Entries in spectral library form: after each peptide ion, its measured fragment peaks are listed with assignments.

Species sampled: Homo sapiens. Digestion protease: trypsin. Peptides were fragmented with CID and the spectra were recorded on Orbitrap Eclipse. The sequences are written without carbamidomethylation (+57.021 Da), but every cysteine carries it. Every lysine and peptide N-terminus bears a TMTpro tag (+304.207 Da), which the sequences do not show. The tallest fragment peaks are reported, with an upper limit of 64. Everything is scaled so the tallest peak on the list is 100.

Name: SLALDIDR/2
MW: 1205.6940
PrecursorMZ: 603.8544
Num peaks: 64
175.154 8
232.157 8
392.264 6
403.264 78
404.260 12
451.341 20
468.711 8
491.290 36
498.305 8
504.309 11
505.320 8 b2
509.237 6
511.488 6
512.603 7
518.374 6
520.893 15
522.069 10
546.389 6
548.309 6
549.441 6
550.375 6
564.345 12
565.638 19
566.587 10
568.490 6
570.596 10
571.454 6
572.747 11
575.372 20
576.357 77 b3
577.353 18 b3 isotope
582.158 8
582.966 40
584.042 6
586.257 23
587.436 9
588.561 6
589.529 6
591.771 16
592.490 7
594.671 30
595.346 12 p-NH3++
596.548 6
651.051 6
679.863 8
689.462 11 b4
709.377 8
755.328 11
803.481 6
804.483 100 b5
805.505 16
826.840 6
917.568 9 b6
974.479 17
975.463 8
977.553 7
1032.592 53 b7
1033.562 9
1045.535 15
1046.537 20
1049.540 29
1050.566 25
1051.589 33
1052.633 29
P(correct): 0.99